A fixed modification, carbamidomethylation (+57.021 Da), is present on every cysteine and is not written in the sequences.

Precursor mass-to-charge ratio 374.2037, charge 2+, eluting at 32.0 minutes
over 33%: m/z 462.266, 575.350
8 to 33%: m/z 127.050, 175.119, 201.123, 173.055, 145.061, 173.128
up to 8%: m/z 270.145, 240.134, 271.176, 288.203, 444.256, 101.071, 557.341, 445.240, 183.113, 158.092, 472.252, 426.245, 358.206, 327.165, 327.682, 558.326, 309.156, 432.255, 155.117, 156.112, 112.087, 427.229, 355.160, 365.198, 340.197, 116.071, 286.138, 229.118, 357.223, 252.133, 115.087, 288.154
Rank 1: GDLSSIR (0.95)
Precursor mass error: +0.8 ppm
Matched intensity: 80%
Protein match: Fatty acid synthase (FASN, P49327)
Protein positions: 1539-1545
Species: Homo sapiens
Identified fragments:
- 112.087: R-NH3 immonium
- 145.061: a2
- 158.092: y1-NH3
- 173.055: b2
- 173.128: internal LS-CO
- 175.119: y1
- 183.113: internal LS-H2O
- 201.123: internal LS
- 229.118: internal DL
- 270.145: internal LSS-H2O
- 271.176: y2-NH3
- 286.138: b3
- 288.154: internal LSS
- 288.203: y2
- 355.160: b4-H2O
- 357.223: y3-H2O
- 358.206: y3-NH3
- 365.198: prec-H2O++
- 444.256: y4-H2O
- 445.240: y4-NH3
- 462.266: y4
- 557.341: y5-H2O
- 558.326: y5-NH3
- 575.350: y5

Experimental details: The sample under study is from Homo sapiens. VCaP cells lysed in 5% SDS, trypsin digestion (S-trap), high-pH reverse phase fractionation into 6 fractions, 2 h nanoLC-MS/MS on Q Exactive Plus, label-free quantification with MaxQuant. Experimental condition: strain: VCaP; material: prostate cancer cell line. enzyme=trypsin. Instrument: Q Exactive Plus; fragmentation: HCD.